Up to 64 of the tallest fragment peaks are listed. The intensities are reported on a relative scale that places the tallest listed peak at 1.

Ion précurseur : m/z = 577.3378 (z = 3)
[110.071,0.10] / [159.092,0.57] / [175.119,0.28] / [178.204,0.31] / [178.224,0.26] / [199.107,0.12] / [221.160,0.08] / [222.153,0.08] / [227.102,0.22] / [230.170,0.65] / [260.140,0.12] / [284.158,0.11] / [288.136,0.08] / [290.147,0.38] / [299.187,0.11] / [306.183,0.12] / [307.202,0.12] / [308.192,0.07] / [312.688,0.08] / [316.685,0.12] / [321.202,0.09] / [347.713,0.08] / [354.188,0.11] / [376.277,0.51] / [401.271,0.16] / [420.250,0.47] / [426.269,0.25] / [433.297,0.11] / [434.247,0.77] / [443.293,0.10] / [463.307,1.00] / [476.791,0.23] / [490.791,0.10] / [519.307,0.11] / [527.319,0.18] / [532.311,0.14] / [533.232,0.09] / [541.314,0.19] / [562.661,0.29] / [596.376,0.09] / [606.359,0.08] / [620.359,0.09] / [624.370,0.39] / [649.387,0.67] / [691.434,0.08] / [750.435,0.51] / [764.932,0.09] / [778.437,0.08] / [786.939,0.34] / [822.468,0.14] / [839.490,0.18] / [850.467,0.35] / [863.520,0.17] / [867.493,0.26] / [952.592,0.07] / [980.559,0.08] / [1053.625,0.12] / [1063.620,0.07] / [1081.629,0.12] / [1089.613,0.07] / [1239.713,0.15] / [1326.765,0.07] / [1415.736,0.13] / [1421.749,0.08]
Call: (tmt)-GRPTPEITWSK(tmt) (prob. 99%)
Modified residues: a TMT 6/10/11-plex tag on the N-terminus and a TMT 6/10/11-plex tag on K11
Calculated monoisotopic mass: 1728.9928 Da
Error: -0.7 ppm
Intensity explained: 60%
Cleavages seen: 7 of 10
Source protein: Titin (Ttn, A2ASS6)
Residues: 25839-25849
Organism: Mus musculus
Order not fixed by the main ion series: G1-R2, P3-T4, P5-E6
Peaks accounted for:
159.092,Imm-W
199.107,PT internal
222.153,b2++
227.102,PE internal
230.170,intact tag
260.140,TW-CO internal
288.136,TW internal
312.688,b4-NH3++
316.685,y3-NH3++
321.202,b4++
376.277,y1
426.269,b2-NH3
434.247,b6++
443.293,b2
463.307,y2
490.791,b7++
532.311,b8-H2O++
541.314,b8++
624.370,b4-NH3
649.387,y3
750.435,y4
839.490,a6
850.467,b6-NH3
863.520,y5
867.493,b6
1053.625,a8
1063.620,b8-H2O
1081.629,b8
1089.613,y7

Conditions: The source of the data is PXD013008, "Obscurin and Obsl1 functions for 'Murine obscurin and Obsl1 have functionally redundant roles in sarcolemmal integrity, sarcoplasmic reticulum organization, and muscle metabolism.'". The specimen is from Mus musculus. Experimental condition: run type: fraction series; material: tibialis anterior muscle. Digestion was done with trypsin. Mass spectrometer: LTQ Orbitrap Elite. Fragmentation method: HCD.